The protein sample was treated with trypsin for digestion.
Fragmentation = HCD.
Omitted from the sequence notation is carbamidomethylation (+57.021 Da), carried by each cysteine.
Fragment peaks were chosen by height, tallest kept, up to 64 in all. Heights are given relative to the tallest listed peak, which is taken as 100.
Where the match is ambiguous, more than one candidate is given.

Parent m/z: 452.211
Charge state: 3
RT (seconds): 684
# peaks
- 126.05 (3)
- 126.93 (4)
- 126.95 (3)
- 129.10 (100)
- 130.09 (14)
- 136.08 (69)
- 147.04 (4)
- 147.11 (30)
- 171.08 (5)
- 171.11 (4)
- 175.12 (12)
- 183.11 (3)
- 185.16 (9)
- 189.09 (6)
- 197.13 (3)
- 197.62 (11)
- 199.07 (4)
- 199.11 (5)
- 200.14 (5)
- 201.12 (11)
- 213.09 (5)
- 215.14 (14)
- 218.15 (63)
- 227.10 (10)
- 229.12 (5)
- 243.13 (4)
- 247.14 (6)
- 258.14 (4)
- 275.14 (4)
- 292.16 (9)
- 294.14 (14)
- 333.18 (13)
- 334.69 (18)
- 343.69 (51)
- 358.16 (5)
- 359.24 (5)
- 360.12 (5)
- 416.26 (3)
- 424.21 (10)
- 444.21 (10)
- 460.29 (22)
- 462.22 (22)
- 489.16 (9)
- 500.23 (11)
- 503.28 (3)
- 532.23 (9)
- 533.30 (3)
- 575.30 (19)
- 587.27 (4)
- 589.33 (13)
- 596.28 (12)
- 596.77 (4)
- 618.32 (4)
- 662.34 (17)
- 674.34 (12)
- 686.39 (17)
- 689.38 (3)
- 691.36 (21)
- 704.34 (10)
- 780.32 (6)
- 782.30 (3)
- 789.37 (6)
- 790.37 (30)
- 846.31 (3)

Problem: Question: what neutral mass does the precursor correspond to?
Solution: The value is 1353.611 Da, the product of (m/z − 1.00728) and 3.

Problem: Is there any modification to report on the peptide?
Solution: Yes. Modification entry: oxidation on M5.

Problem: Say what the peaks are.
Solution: y1 at 147.11; y2 at 218.15; y3 at 333.18; y4 at 462.22; y5 at 575.30; y6 at 704.34; y9^2 at 532.23; y10^2 at 596.28; b2 at 292.16; b6 at 780.32; y1-18 at 129.10; y1-17 at 130.09; y2-18 at 200.14; y2-17 at 201.12; y4-18 at 444.21; y9-64^2 at 500.23; y10-18^2 at 587.27; b2-17 at 275.14; LED internal at 358.16; PDM(+15.99) internal at 360.12; PDM(+15.99)E internal at 489.16; imm(Y) at 136.08

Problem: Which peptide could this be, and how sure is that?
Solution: YKPDM(+15.99)ELEDAK (99%)

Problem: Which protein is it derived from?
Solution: Proteasome subunit beta (Psmb7, A0A2B4SMR1), residues 183 to 193.

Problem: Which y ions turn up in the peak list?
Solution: y1, y2, y3, y4, y5, y6, y9 and y10.

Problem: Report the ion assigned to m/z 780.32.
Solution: It is b6 at m/z 780.32: the first 6 residues (YKPDME), charge 1+.

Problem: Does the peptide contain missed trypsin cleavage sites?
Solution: No.